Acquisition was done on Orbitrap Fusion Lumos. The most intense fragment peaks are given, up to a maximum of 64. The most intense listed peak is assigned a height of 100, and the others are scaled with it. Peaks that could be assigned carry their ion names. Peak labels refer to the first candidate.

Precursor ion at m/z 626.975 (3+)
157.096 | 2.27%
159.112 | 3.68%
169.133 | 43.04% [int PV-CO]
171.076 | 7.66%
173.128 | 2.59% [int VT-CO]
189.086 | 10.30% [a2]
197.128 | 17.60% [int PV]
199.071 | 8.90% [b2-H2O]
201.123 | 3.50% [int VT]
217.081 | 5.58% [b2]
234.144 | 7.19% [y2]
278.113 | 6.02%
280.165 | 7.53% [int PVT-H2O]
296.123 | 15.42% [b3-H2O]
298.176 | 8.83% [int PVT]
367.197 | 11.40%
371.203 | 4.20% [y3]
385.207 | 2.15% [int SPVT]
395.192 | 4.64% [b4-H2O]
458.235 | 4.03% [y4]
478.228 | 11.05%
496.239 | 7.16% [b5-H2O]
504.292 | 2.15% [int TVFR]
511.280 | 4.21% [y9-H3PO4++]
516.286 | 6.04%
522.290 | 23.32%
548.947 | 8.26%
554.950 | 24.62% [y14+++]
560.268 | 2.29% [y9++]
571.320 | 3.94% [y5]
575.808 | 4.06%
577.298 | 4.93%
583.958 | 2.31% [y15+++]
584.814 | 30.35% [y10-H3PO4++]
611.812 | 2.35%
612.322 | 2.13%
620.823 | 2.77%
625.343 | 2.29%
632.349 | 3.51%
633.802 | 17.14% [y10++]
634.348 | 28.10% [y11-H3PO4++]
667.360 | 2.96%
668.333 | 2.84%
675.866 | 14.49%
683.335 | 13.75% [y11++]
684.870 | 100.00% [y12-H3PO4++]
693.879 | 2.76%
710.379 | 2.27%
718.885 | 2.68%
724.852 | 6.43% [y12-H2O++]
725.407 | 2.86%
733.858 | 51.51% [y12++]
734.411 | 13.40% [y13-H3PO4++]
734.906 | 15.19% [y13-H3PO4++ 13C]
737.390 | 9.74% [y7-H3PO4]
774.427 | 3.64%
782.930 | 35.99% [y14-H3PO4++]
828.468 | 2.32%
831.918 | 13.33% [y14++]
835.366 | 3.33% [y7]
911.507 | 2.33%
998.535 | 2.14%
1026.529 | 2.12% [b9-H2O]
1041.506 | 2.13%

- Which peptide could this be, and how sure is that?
  ESPVTVFRQPS[Phospho]LSHSK
ID confidence: 98%
Lower-ranked matches: none